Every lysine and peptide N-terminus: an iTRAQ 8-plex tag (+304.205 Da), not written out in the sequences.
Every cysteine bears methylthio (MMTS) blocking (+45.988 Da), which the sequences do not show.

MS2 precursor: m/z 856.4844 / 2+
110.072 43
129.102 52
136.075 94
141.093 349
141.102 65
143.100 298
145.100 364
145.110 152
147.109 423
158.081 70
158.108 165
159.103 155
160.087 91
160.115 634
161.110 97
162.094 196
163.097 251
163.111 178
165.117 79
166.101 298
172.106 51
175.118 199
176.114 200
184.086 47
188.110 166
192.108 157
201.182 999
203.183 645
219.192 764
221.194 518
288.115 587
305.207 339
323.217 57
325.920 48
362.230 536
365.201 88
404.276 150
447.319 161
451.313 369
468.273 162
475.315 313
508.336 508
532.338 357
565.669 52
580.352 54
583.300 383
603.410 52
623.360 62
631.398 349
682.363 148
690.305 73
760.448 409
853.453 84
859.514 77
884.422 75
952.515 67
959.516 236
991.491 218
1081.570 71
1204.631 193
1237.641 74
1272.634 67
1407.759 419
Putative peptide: GLGVEVTEDGK, almost certain, 99%
PTMs: only the fixed ones; Theoretical neutral mass: 1710.9613 Da; Mass error: -4.1 ppm; Intensity explained: 25%; Bond coverage: 9 of 10; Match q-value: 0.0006; Stretches of unproven order: T7-E8
Peaks accounted for:
110.072 43 ?
129.102 52 ?
136.075 94 ?
141.093 349 ?
141.102 65 ?
143.100 298 ?
145.100 364 ?
145.110 152 ?
147.109 423 ?
158.081 70 ?
158.108 165 ?
159.103 155 ?
160.087 91 ?
160.115 634 ?
161.110 97 ?
162.094 196 ?
163.097 251 ?
163.111 178 ?
165.117 79 ?
166.101 298 ?
172.106 51 ?
175.118 199 ?
176.114 200 ?
184.086 47 ?
188.110 166 ?
192.108 157 ?
201.182 999 ?
203.183 645 ?
219.192 764 ?
221.194 518 ?
288.115 587 ?
305.207 339 ?
323.217 57 ?
325.920 48 ?
362.230 536 b1
365.201 88 ?
404.276 150 ?
447.319 161 a2
451.313 369 y1
468.273 162 ?
475.315 313 b2
508.336 508 y2
532.338 357 b3
565.669 52 ?
580.352 54 ?
583.300 383 ?
603.410 52 a4
623.360 62 y3
631.398 349 b4
682.363 148 ?
690.305 73 ?
760.448 409 b5
853.453 84 y5
859.514 77 b6
884.422 75 ?
952.515 67 y6
959.516 236 ?
991.491 218 ?
1081.570 71 y7
1204.631 193 b9
1237.641 74 y9
1272.634 67 ?
1407.759 419 ?

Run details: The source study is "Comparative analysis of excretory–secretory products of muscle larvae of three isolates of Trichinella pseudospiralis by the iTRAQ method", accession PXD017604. The sample comes from Trichinella pseudospiralis. ES proteins digested enzymatically, labelled with iTRAQ (113/117 USA, 114/118 AUS, 115/119 RUS), pooled and fractionated; LC-MS/MS on Q Exactive. Experimental condition: material: excretory-secretory products of muscle larvae; time: muscle larva stage; isolates mixed: USA, Australia, Russia (2 channels each). The digest was prepared with trypsin. Run on Q Exactive.